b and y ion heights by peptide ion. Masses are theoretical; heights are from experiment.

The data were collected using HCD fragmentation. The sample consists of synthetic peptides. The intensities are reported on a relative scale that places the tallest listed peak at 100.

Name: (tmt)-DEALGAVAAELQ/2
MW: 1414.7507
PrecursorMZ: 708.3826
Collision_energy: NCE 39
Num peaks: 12
147.076 45 y1
260.160 19 y2
345.197 10 b1
474.240 9 b2
545.277 16 b3
658.361 14 b4
715.382 43 b5
786.419 100 b6
885.488 25 b7
956.525 21 b8
1027.562 12 b9
1156.605 6 b10

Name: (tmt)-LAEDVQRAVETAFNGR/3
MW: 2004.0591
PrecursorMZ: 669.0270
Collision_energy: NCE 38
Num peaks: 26
175.119 100 y1
232.140 9 y2
343.254 22 b1
414.291 9 b2
521.298 13 b7++
543.334 13 b3
556.817 4 b8++
564.289 9 y5
606.351 4 b9++
658.361 74 b4
665.337 26 y6
670.872 17 b10++
674.360 91 y12++
721.396 13 b11++
731.873 9 y13++
756.915 22 b12++
757.429 30 b5
794.379 17 y7
796.395 4 y14++
830.449 9 b13++
831.913 13 y15++
885.488 4 b6
887.470 4 b14++
893.448 9 y8
915.981 9 b15++
964.485 17 y9

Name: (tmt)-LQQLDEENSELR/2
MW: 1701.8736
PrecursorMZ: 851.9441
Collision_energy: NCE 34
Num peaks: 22
175.119 57 y1
288.203 91 y2
343.254 78 b1
417.246 3 y3
471.313 51 b2
504.278 9 y4
599.371 44 b3
618.321 33 y5
712.456 32 b4
747.363 24 y6
827.482 93 b5
876.406 100 y7
956.525 26 b6
991.433 26 y8
1085.568 31 b7
1104.517 22 y9
1199.611 14 b8
1232.575 24 y10
1286.643 7 b9
1360.634 35 y11
1415.685 32 b10
1528.769 15 b11

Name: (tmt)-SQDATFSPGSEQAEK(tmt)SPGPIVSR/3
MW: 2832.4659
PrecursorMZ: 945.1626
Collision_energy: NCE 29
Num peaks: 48
175.119 21 y1
262.151 11 y2
317.202 20 b1
361.219 7 y3
445.261 14 b2
560.288 100 b3
571.356 7 y5
585.364 36 y9++
628.378 8 y6
631.325 22 b4
649.885 6 y10++
685.404 14 y11++
725.430 56 y7
732.373 33 b5
749.433 21 y12++
812.462 30 y8
813.954 5 y13++
857.470 7 y14++
879.441 32 b6
885.981 5 y15++
934.507 57 y16++
966.473 63 b7
978.023 23 y17++
1011.513 27 b15++
1051.558 15 y18++
1055.029 32 b16++
1102.081 16 y19++
1120.547 5 b9
1132.066 9 b18++
1137.600 55 y20++
1169.720 12 y9
1195.114 12 y21++
1207.579 6 b10
1237.134 8 b20++
1259.143 7 y22++
1286.668 7 b21++
1298.763 12 y10
1330.184 22 b22++
1336.622 15 b11
1369.800 14 y11
1464.680 6 b12
1497.859 6 y12
1535.718 3 b13
1626.901 3 y13
1664.760 6 b14
1770.955 4 y15
1868.007 17 y16
1955.040 4 y17

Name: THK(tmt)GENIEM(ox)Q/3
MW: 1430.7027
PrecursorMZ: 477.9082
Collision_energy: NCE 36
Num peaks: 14
147.076 36 y1
239.114 38 b2
294.112 11 y2
298.690 17 b3++
327.200 6 b4++
391.722 19 b5++
448.743 100 b6++
505.285 62 b7++
569.806 45 b8++
596.372 5 b3
643.324 4 b9++
653.393 2 b4
782.436 5 b5
896.479 4 b6

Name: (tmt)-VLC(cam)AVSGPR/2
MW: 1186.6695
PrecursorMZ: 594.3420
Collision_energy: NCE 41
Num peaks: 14
175.119 78 y1
272.172 63 y2
329.193 25 y3
329.239 76 b1
416.225 24 y4
442.323 51 b2
515.294 12 y5
586.331 24 y6
602.353 88 b3
673.390 100 b4
746.361 37 y7
772.459 35 b5
859.445 80 y8
916.512 12 b7

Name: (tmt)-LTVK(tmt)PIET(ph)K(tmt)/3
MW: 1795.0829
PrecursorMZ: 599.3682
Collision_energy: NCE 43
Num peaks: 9
343.254 100 b1
376.276 92 y1
444.302 71 b2
450.818 74 b4++
499.344 24 b5++
543.370 50 b3
555.886 17 b6++
620.407 23 b7++
900.628 8 b4

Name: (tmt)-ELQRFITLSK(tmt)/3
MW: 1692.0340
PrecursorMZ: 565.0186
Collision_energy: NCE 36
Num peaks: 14
359.213 29 b1
376.276 29 y1
378.732 57 b4++
452.266 14 b5++
463.308 100 y2
472.297 29 b2
559.332 43 b7++
576.392 57 y3
600.355 29 b3
659.390 14 b9++
667.922 43 y9++
677.440 100 y4
790.524 29 y5
937.592 29 y6

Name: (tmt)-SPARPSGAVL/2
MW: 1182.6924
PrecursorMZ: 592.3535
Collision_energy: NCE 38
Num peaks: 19
132.102 14 y1
231.170 32 y2
302.207 1 y3
317.202 100 b1
369.727 3 b5++
413.243 9 b6++
441.753 14 b7++
446.261 1 y5
477.272 51 b8++
485.292 15 b3
526.806 72 b9++
543.314 21 y6
641.393 10 b4
699.415 2 y7
770.452 2 y8
867.505 66 y9
882.500 1 b7
953.537 7 b8
1052.605 3 b9

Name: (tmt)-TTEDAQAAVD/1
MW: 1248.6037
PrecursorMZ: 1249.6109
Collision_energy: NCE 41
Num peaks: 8
331.218 23 b1
432.266 12 b2
561.308 15 b3
676.335 100 b4
747.372 24 b5
875.431 29 b6
946.468 11 b7
1017.505 3 b8

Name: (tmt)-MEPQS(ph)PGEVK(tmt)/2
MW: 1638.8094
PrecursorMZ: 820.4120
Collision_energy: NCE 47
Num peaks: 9
361.211 100 b1
376.276 70 y1
475.344 32 y2
490.253 89 b2
587.306 11 b3
604.387 7 y3
661.408 10 y4
715.365 13 b4
758.461 39 y5

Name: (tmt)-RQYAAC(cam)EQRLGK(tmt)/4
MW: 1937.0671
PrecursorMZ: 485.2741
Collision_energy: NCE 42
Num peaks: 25
193.639 19 b1++
257.669 14 b2++
339.200 14 b3++
351.745 4 y4++
374.719 17 b4++
376.276 26 y1
386.271 24 b1
410.237 29 b5++
415.774 68 y5++
433.297 100 y2
464.905 8 b9+++
480.295 21 y6++
490.253 40 b6++
546.381 57 y3
554.774 40 b7++
560.311 39 y7++
595.829 60 y8++
618.803 23 b8++
631.348 37 y9++
677.393 5 b3
712.880 17 y10++
748.430 7 b4
776.909 8 y11++
819.467 7 b5
1108.541 4 b7

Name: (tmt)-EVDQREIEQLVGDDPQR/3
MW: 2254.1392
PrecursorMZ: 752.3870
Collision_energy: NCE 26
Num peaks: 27
175.119 13 y1
359.213 5 b1
400.230 100 y3
429.238 2 b5++
458.281 3 b2
493.759 2 b6++
515.257 10 y4
550.301 1 b7++
573.308 40 b3
614.822 6 b8++
678.852 10 b9++
687.306 4 y6
701.367 1 b4
735.393 12 b10++
784.928 9 b11++
786.374 4 y7
813.438 2 b12++
841.926 21 y14++
870.952 19 b13++
899.458 3 y8
928.465 62 b14++
1027.517 3 y9
1041.021 2 b16++
1156.559 2 y10
1228.637 1 b8
1356.696 1 b9
1398.686 2 y12

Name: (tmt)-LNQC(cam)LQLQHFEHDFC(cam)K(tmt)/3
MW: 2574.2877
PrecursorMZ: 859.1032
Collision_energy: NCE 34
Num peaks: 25
343.254 10 b1
376.276 21 y1
457.297 2 b2
468.234 2 y5++
536.306 7 y2
585.356 3 b3
606.289 5 y7++
674.819 9 y8++
682.869 10 b9++
683.375 16 y3
745.386 6 b4
756.403 4 b10++
795.390 5 y10++
798.402 11 y4
820.924 8 b11++
858.471 100 b5
889.454 3 b12++
935.461 14 y5
946.967 6 b13++
986.529 9 b6
1064.503 8 y6
1099.613 6 b7
1211.572 9 y7
1227.672 10 b8
1348.631 3 y8